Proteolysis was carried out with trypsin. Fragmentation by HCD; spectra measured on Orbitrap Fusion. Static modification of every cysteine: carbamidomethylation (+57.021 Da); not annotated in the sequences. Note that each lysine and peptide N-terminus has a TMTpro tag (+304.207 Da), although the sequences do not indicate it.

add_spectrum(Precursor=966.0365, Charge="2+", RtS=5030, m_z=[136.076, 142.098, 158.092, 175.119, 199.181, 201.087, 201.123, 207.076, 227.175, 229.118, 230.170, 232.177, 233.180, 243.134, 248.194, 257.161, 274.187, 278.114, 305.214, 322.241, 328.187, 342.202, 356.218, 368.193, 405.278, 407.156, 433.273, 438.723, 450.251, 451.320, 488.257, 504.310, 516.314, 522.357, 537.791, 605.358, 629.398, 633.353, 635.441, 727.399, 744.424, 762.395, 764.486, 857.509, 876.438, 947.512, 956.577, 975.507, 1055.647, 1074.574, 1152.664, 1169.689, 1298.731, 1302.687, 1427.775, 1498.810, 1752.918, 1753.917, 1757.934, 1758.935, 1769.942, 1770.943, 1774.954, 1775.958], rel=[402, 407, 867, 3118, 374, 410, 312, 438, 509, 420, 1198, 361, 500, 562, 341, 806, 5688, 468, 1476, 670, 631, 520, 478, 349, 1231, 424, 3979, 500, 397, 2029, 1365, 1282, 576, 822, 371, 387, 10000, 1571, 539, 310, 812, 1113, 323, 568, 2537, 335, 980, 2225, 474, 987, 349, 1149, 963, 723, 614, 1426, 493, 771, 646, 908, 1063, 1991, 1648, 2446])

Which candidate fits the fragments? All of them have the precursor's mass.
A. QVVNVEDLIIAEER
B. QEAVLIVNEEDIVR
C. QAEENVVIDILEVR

Candidate C. The number of matched b and y ions is 3 for A, 6 for B and 20 for C.

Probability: 90%
Ions assigned: 175.119 [y(1)]; 274.187 [y(2)]; 516.314 [y(4)]; 629.398 [y(5)]; 744.424 [y(6)]; 857.509 [y(7)]; 956.577 [y(8)]; 1055.647 [y(9)]; 1169.689 [y(10)]; 1298.731 [y(11)]; 1427.775 [y(12)]; 1498.810 [y(13)]; 433.273 [b(1)]; 504.310 [b(2)]; 633.353 [b(3)]; 762.395 [b(4)]; 876.438 [b(5)]; 975.507 [b(6)]; 1074.574 [b(7)]; 1302.687 [b(9)]; 158.092 [y(1)-NH3]; 257.161 [y(2)-NH3]; 727.399 [y(6)-NH3]; 1152.664 [y(10)-NH3]; 405.278 [a(1)]; 605.358 [a(3)]; 947.512 [a(6)]; 199.181 [IL-CO internal]; 201.087 [AE internal]; 201.123 [ID-CO internal]; 227.175 [IL internal]; 229.118 [ID internal]; 243.134 [LE internal]; 328.187 [VID internal]; 342.202 [IDI internal]; 356.218 [ILE internal]; 305.214 [tag ion]